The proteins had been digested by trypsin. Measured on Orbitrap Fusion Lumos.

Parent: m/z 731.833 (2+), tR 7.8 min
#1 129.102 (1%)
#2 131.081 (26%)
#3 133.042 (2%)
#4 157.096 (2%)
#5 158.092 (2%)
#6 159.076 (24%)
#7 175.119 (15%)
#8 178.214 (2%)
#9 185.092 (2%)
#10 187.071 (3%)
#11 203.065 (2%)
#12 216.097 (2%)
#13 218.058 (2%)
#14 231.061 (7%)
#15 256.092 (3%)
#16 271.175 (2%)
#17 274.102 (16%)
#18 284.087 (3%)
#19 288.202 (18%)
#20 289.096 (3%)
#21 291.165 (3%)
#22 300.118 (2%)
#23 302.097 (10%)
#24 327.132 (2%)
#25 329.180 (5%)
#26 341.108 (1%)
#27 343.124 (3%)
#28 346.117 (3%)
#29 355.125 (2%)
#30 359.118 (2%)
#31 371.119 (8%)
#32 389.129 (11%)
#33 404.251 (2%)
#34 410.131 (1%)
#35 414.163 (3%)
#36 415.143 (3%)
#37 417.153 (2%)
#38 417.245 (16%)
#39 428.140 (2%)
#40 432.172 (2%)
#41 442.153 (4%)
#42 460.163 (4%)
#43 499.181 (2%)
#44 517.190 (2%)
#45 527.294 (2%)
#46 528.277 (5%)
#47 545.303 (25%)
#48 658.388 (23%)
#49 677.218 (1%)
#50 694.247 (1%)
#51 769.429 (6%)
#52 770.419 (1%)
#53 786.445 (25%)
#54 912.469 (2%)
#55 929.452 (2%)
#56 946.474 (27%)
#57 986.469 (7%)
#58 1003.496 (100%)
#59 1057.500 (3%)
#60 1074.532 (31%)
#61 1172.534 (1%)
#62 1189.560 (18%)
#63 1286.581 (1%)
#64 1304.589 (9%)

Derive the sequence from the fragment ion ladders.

The precursor appears at m/z 731.833 with charge 2+; its neutral mass is 1461.651 Da.

y ladder, read from the C-terminal end, beginning with water plus a proton (19.018):
y1 175.119: +156.101 = R
y2 288.202: +113.083 = L/I
y3 417.245: +129.043 = E
y4 545.303: +128.058 = Q
y5 658.388: +113.085 = L/I
y6 786.445: +128.057 = Q
y7 946.474: +160.029 = C(+57.02)
y8 1003.496: +57.022 = G
y9 1074.532: +71.036 = A
y10 1189.560: +115.028 = D
y11 1304.589: +115.029 = D
Delta (MH+ - last y): 158.07 = a mass that would fit A + S, or G + T

Reading from the N-terminal end, the b series starts at a proton (1.007):
b2 159.076: +158.069 = a mass that would fit A + S, or G + T
b3 274.102: +115.026 = D
b4 389.129: +115.027 = D
b5 460.163: +71.034 = A
b6 517.190: +57.027 = G
b7 677.218: +160.028 = C(+57.02)

From these steps alone: [158.069]DDAGC[Carbamidomethyl]QLQELR. Mass does not tell L from I, so L stands for either.

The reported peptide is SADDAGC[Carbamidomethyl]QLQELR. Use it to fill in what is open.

158.069: SA, 158.069 by calculation
Peptide mass: 1461.652 Da (calculated).

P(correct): 0.99
Marked peaks: 1003.50 (y8); 1074.53 (y9); 946.47 (y7); 131.08 (a2); 786.45 (y6); 545.30 (y4); 159.08 (b2); 658.39 (y5); 1189.56 (y10); 288.20 (y2); 417.25 (y3); 274.10 (b3); 175.12 (y1); 389.13 (b4); 302.10 (internal-ADD); 1304.59 (y11); 371.12 (b4-18); 986.47 (y8-17); 231.06 (internal-DD); 528.28 (y4-17); 442.15 (b5-18); 460.16 (b5); 289.10 (internal-C[Carbamidomethyl]Q); 256.09 (b3-18); 1057.50 (y9-17); 187.07 (internal-AD); 346.12 (internal-GC[Carbamidomethyl]Q); 929.45 (y7-17); 133.04 (C(cam) immonium); 517.19 (b6); 359.12 (internal-DDAG); 203.07 (internal-DD-28); 432.17 (a5); 499.18 (b6-18); 218.06 (internal-GC[Carbamidomethyl]); 271.18 (y2-17); 527.29 (y4-18); 417.15 (internal-AGC[Carbamidomethyl]Q); 158.09 (y1-17); 1286.58 (y11-18); 677.22 (b7); 1172.53 (y10-17)